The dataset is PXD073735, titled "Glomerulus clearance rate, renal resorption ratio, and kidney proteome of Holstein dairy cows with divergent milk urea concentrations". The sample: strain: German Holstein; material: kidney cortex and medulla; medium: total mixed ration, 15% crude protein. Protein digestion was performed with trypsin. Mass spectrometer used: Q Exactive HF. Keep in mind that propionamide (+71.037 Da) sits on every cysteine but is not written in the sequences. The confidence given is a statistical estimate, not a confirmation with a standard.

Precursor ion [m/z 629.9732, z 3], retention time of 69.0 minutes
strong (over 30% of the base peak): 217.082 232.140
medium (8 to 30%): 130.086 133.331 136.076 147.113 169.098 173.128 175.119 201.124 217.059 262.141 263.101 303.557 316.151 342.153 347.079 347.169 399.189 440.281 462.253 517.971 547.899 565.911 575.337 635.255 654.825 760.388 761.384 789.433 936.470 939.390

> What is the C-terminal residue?
K, that is, lysine.

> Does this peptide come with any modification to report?
Yes, it carries oxidation on M10.

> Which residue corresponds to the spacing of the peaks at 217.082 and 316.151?
A difference of 99.069 is observed; it matches valine (V), residue mass 99.068.

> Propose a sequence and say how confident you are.
  TDVTYPAGFM(ox)DVISIDK 0.99

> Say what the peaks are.
y1-NH3 = 130.086; imm. Y = 136.076; y1 = 147.113; b2 = 217.082; y2 = 262.141; b3 = 316.151; b4-H2O = 399.189; y4 = 462.253; y5 = 575.337; y12^2 = 654.825; y7 = 789.433; y8 = 936.470

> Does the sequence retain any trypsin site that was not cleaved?
No site was missed.